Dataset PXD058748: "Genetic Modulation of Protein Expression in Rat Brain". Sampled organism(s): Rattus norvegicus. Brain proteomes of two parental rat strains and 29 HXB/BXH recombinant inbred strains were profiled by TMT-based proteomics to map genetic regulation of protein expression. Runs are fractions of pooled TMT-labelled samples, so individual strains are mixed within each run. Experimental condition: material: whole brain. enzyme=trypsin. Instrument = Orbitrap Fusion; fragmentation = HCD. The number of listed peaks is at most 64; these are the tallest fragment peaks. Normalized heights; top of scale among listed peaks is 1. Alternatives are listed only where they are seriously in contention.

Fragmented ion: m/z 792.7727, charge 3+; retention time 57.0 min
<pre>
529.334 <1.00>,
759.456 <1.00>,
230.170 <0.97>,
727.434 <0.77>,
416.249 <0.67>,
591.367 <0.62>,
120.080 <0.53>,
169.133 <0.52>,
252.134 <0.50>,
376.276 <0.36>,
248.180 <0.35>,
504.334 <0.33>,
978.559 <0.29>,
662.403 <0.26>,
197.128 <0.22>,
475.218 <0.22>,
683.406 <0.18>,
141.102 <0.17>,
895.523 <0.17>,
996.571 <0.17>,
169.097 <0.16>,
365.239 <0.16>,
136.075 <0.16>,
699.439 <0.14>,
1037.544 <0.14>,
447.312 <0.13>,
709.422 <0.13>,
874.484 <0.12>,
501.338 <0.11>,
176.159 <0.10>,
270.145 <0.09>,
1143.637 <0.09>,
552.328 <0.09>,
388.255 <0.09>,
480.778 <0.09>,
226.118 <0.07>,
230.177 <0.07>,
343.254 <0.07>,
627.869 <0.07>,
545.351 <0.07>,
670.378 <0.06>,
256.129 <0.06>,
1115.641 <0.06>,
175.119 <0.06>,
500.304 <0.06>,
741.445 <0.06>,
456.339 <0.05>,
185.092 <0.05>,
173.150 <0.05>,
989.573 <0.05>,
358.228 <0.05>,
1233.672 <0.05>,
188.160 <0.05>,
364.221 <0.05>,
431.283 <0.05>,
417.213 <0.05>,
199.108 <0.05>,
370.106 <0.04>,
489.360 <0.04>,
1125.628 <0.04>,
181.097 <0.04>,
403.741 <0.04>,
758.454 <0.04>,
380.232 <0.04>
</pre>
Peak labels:
376.276 y1
447.312 y2
504.334 y3
591.367 y4
662.403 y5
759.456 y6
380.232 y6++
874.484 y7
1037.544 y8
1233.672 y10
416.249 b1
529.334 b2
727.434 b4
895.523 b6
996.571 b7
1143.637 b8
741.445 y6-H2O
709.422 b4-H2O
978.559 b7-H2O
1125.628 b8-H2O
388.255 a1
501.338 a2
699.439 a4
1115.641 a8
141.102 internal-PA-CO
169.097 internal-PA
169.133 internal-PV-CO
181.097 internal-PT-H2O
197.128 internal-PV
199.108 internal-PT
252.134 internal-TPA-H2O
256.129 internal-PAS
270.145 internal-TPA
417.213 internal-PATF
475.218 internal-PVYD
120.080 F immonium
136.075 Y immonium
230.170 intact tag
Peptide: [+229.1629]-WLPTPATFPVYDPASGAK[+229.1629] (99%)
Elemental formula: C108[13C]8H172N22[15N]2O29
Precursor error: +1.3 ppm
Matched intensity: 84%
Cleavages seen: 14 of 17
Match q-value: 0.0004
Protein: Succinate-semialdehyde dehydrogenase, mitochondrial (Aldh5a1, P51650)
Position in protein: 57-74
Protein's organism: Rattus norvegicus